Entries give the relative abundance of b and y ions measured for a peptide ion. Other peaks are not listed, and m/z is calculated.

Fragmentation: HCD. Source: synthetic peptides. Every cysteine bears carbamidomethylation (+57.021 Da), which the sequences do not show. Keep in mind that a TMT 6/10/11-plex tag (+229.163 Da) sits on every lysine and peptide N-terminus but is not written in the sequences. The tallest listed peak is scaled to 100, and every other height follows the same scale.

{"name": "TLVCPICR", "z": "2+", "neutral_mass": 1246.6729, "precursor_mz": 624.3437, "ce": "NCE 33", "mass_to_charge": [175.119, 331.218, 335.150, 444.302, 543.370, 545.286, 703.401, 705.317, 800.454, 804.385, 913.538, 917.470, 1073.568], "intensity": [73, 60, 9, 55, 78, 28, 100, 33, 6, 33, 37, 39, 15], "ion": ["y1", "b1", "y2", "b2", "b3", "y4", "b4", "y5", "b5", "y6", "b6", "y7", "b7"]}

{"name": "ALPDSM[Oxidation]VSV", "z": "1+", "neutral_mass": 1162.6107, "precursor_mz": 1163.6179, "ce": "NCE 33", "mass_to_charge": [301.207, 414.291, 511.344, 626.371, 713.403, 750.334, 860.439, 863.418, 959.507, 1046.539], "intensity": [53, 100, 2, 56, 17, 8, 11, 3, 6, 3], "ion": ["b1", "b2", "b3", "b4", "b5", "y7", "b6", "y8", "b7", "b8"]}

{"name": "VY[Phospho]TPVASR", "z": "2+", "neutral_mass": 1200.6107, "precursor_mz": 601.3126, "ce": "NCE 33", "mass_to_charge": [175.119, 262.151, 329.239, 333.188, 529.309, 572.268, 673.316, 869.437, 873.387, 940.474], "intensity": [74, 26, 25, 100, 16, 12, 28, 29, 6, 8], "ion": ["y1", "y2", "b1", "y3", "y5", "b2", "b3", "b5", "y7", "b6"]}

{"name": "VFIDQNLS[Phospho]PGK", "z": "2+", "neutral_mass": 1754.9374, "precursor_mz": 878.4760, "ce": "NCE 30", "mass_to_charge": [329.239, 376.276, 476.307, 530.350, 589.391, 704.418, 832.477, 946.520, 1059.604], "intensity": [37, 25, 23, 100, 15, 45, 12, 8, 8], "ion": ["b1", "y1", "b2", "y3", "b3", "b4", "b5", "b6", "b7"]}

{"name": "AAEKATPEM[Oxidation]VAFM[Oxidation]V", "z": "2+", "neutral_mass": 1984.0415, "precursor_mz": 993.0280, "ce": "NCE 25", "mass_to_charge": [265.122, 301.207, 372.244, 412.190, 483.227, 501.287, 582.296, 628.866, 702.384, 729.331, 751.918, 787.437, 858.545, 860.971, 934.489, 955.426, 1030.630, 1056.474, 1256.725, 1403.760, 1484.769, 1502.829, 1573.866, 1720.934], "intensity": [16, 4, 1, 17, 5, 5, 3, 8, 11, 2, 43, 76, 5, 100, 79, 20, 37, 4, 5, 4, 2, 5, 7, 2], "ion": ["y2", "b1", "b2", "y3", "y4", "b3", "y5", "b8^2", "b9^2", "y6", "b10^2", "b11^2", "b4", "b12^2", "b13^2", "y8", "b6", "y9", "b8", "b9", "y11", "b10", "b11", "b12"]}

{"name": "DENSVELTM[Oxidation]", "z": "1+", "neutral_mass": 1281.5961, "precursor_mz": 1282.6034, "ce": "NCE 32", "mass_to_charge": [166.053, 267.101, 345.197, 474.240, 588.283, 675.315, 774.383, 903.426, 1016.510, 1117.557], "intensity": [1, 2, 11, 13, 17, 41, 39, 100, 48, 21], "ion": ["y1", "y2", "b1", "b2", "b3", "b4", "b5", "b6", "b7", "b8"]}